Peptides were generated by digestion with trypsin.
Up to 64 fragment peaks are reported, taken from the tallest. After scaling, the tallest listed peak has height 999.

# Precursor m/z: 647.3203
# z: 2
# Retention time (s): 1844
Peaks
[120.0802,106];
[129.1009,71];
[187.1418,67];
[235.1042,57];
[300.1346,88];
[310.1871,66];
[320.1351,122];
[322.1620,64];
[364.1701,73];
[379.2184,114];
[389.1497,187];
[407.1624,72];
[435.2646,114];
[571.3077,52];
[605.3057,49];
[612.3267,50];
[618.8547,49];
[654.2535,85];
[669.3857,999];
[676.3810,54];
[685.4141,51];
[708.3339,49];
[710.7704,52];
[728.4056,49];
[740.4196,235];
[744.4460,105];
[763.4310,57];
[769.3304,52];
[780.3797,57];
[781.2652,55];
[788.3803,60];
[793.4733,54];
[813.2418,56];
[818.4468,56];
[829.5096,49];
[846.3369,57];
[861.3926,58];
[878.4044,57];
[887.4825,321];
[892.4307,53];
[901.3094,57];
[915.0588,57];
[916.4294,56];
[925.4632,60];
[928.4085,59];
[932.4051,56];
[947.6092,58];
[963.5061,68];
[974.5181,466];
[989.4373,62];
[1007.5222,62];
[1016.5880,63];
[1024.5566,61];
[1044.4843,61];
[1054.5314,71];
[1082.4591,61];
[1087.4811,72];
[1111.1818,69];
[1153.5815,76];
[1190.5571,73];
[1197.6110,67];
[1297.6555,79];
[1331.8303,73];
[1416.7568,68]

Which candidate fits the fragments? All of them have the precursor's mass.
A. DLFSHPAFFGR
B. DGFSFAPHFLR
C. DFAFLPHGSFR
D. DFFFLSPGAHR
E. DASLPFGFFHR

Option B.

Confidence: 99%
Fragment matches: 120.0802 (immonium F) | 235.1042 (internal-FS) | 320.1351 (b3) | 389.1497 (b4-H2O) | 407.1624 (b4) | 435.2646 (y3) | 669.3857 (y5) | 740.4196 (y6) | 887.4825 (y7) | 974.5181 (y8)